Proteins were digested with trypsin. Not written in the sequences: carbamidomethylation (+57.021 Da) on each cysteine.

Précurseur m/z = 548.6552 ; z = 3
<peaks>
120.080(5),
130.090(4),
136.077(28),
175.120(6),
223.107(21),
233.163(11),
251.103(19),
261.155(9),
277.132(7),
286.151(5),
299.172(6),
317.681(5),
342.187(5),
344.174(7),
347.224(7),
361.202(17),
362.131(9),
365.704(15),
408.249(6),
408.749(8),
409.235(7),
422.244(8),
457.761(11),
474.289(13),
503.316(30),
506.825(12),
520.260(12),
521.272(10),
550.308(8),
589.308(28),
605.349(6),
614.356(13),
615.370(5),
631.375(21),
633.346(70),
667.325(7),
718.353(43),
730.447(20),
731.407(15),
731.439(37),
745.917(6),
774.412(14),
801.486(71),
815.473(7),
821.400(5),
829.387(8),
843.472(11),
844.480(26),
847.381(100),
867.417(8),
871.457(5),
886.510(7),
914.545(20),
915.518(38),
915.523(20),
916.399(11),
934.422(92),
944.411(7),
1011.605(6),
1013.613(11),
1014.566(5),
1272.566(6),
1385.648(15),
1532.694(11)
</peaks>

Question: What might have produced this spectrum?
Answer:
* HRPELPLAVQGVSLK, 99%

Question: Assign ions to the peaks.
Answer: 130.090 (y1-NH3); 277.132 (b2-NH3); 299.172 (internal AVQ); 347.224 (y3); 365.704 (b6++); 422.244 (b7++); 457.761 (b8++); 503.316 (y5); 520.260 (b4); 605.349 (a5); 614.356 (y6-NH3); 631.375 (y6); 633.346 (b5); 730.447 (y7); 801.486 (y8); 843.472 (b7); 886.510 (a8); 914.545 (b8); 1011.605 (y10); 1013.613 (b9)